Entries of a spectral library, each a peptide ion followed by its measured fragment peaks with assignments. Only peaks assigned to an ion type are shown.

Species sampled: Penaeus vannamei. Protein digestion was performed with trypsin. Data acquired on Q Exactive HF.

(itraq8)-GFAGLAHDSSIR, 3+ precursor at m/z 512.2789
mz 110.071 intens 936 [Imm-H]
mz 158.092 intens 106 [y1-NH3]
mz 175.119 intens 506 [y1]
mz 181.108 intens 59 [internal-AH-CO]
mz 209.103 intens 130 [internal-AH]
mz 271.176 intens 49 [y2-NH3]
mz 288.203 intens 126 [y2]
mz 324.129 intens 48 [internal-AHD]
mz 357.679 intens 560 [y6 2+]
mz 362.228 intens 309 [b1]
mz 375.233 intens 45 [y3]
mz 393.197 intens 131 [y7 2+]
mz 462.266 intens 653 [y4]
mz 478.250 intens 64 [y9 2+]
mz 481.301 intens 182 [a2]
mz 509.295 intens 419 [b2]
mz 537.281 intens 62 [b8 2+]
mz 552.345 intens 52 [a3]
mz 560.270 intens 45 [y5-NH3]
mz 577.293 intens 754 [y5]
mz 580.334 intens 188 [b3]
mz 637.355 intens 1000 [b4]
mz 714.352 intens 512 [y6]
mz 722.444 intens 147 [a5]
mz 750.439 intens 382 [b5]
mz 785.389 intens 376 [y7]
mz 821.478 intens 190 [b6]
mz 898.471 intens 51 [y8]
Certainty: confident, 99%

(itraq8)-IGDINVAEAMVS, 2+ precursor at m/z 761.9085
mz 102.055 intens 197 [Imm-E]
mz 104.053 intens 290 [Imm-M]
mz 205.118 intens 132 [y2]
mz 272.125 intens 124 [internal-AEA]
mz 300.155 intens 81 [internal-VAE]
mz 305.209 intens 189 [intact tag]
mz 418.293 intens 331 [b1]
mz 590.343 intens 211 [b3]
mz 703.430 intens 157 [b4]
mz 817.469 intens 1000 [b5]
mz 916.539 intens 502 [b6]
mz 987.573 intens 199 [b7]
mz 1116.622 intens 184 [b8]
mz 1187.652 intens 236 [b9]
Certainty: confident, 99%

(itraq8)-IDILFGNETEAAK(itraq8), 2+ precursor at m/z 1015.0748
mz 305.209 intens 333 [intact tag]
mz 418.294 intens 553 [b1]
mz 451.315 intens 659 [y1]
mz 522.357 intens 229 [y2]
mz 533.321 intens 1000 [b2]
mz 593.389 intens 165 [y3]
mz 646.400 intens 548 [b3]
mz 759.489 intens 419 [b4]
mz 823.479 intens 106 [y5]
mz 906.562 intens 185 [b5]
mz 1123.591 intens 179 [y8]
mz 1270.653 intens 153 [y9]
mz 1383.732 intens 102 [y10]
mz 1496.825 intens 86 [y11]
mz 1611.860 intens 96 [y12]
Certainty: confident, 99%

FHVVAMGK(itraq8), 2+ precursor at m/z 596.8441
mz 110.071 intens 1000 [Imm-H]
mz 257.139 intens 126 [a2]
mz 285.133 intens 712 [b2]
mz 384.202 intens 347 [b3]
mz 451.313 intens 639 [y1]
mz 508.338 intens 137 [y2]
mz 710.417 intens 135 [y4]
mz 809.484 intens 161 [y5]
mz 908.555 intens 93 [y6]
Certainty: confident, 98%

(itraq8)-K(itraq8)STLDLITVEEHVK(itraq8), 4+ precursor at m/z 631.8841
mz 102.055 intens 124 [Imm-E]
mz 110.072 intens 825 [Imm-H]
mz 344.225 intens 175 [y3 2+]
mz 369.258 intens 146 [b1 2+]
mz 451.315 intens 1000 [y1]
mz 550.384 intens 289 [y2]
mz 577.354 intens 445 [b5 2+]
mz 633.895 intens 377 [b6 2+]
mz 659.045 intens 92 [b12 3+]
mz 690.440 intens 189 [b7 2+]
mz 731.957 intens 261 [b8-H2O 2+]
mz 740.966 intens 111 [b8 2+]
Certainty: confident, 99%